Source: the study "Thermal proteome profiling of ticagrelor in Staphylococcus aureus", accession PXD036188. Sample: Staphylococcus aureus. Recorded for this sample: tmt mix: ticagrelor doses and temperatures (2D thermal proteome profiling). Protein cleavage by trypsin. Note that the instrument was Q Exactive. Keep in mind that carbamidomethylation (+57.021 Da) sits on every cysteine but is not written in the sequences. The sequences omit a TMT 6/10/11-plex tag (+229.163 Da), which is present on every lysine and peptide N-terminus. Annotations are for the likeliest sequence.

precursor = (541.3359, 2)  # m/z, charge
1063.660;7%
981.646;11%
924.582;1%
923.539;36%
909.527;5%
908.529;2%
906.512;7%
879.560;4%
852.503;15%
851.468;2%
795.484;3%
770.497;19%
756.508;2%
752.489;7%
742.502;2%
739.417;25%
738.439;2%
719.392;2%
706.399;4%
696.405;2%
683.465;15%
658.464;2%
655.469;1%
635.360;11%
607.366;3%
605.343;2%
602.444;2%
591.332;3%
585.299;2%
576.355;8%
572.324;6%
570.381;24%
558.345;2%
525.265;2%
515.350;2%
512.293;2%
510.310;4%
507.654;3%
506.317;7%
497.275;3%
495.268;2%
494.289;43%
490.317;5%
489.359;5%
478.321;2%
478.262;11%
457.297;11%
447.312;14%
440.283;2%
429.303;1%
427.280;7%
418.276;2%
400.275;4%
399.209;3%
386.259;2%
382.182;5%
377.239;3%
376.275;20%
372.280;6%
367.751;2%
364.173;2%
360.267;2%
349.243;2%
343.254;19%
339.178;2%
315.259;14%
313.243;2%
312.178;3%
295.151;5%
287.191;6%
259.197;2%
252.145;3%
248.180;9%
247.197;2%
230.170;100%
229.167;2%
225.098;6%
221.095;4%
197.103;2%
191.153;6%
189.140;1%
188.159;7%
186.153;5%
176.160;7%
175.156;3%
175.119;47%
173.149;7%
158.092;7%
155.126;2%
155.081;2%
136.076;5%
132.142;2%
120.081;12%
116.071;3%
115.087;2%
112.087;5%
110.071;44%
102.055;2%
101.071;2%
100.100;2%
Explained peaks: 175.119 (y1 +R); 312.178 (y2 +H); 399.209 (y3 +S); 512.293 (y4 +I); 795.484 (y7 +LGI); 287.191 (b1 +G); 400.275 (b2 +L); 457.297 (b3 +G); 570.381 (b4 +I); 683.465 (b5 +I); 770.497 (b6 +S); 158.092 (y1-NH3); 295.151 (y2-NH3); 382.182 (y3-NH3); 495.268 (y4-NH3); 607.366 (y5-H2O); 752.489 (b6-H2O); 259.197 (a1); 372.280 (a2); 429.303 (a3); 655.469 (a5); 742.502 (a6); 110.071 (imm(H)); 112.087 (imm(R-NH3)); 230.170 (whole tag)
Candidate: GLGIISHR, 99%
Calculated monoisotopic mass: 1080.6607 Da
Precursor mass error: -3.2 ppm
Bonds covered: 7 of 7
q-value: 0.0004
Neutral mass: 1080.657 Da
Order not fixed by the main ion series: none